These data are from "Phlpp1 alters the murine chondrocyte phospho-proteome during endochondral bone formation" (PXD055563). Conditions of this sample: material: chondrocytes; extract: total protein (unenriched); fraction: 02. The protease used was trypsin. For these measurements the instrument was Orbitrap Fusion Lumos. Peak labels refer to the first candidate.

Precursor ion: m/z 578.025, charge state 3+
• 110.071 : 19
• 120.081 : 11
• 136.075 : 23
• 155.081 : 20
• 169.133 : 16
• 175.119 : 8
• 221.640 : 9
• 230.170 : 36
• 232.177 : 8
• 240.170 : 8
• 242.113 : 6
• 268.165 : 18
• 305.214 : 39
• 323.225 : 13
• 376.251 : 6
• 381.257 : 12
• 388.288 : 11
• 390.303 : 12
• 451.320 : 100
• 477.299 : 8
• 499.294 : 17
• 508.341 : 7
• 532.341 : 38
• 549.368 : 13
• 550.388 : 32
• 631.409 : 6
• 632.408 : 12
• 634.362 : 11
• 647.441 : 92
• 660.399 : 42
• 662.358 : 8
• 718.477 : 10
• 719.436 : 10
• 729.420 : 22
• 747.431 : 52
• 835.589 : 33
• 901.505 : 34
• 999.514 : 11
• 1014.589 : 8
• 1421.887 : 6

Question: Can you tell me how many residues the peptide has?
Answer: Its length is 11 residues.

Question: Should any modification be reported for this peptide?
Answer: Yes. The peptide carries the following: a TMTpro tag on the N-terminus and a TMTpro tag on K11.

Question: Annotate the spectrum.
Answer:
y1 +K(tmtpro)	451.32
y2 +V	550.39
y3 +P	647.44
y4 +A	718.48
b2 +(tmtpro)-LN	532.34
b3 +Q	660.40
b4 +S	747.43
b6 +PG	901.51
b7 +L	1014.59
b4-18	729.42
a1	390.30
a3	632.41
a4	719.44
int. PG	155.08
int. SPG	242.11
int. PGL	268.17
tag ion	305.21

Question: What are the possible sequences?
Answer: (tmtpro)-LNQSPGLAPVK(tmtpro) (confidence 99%)

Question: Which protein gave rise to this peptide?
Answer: Activity-dependent neuroprotector homeobox protein (Adnp, Q9Z103), residues 705 to 715.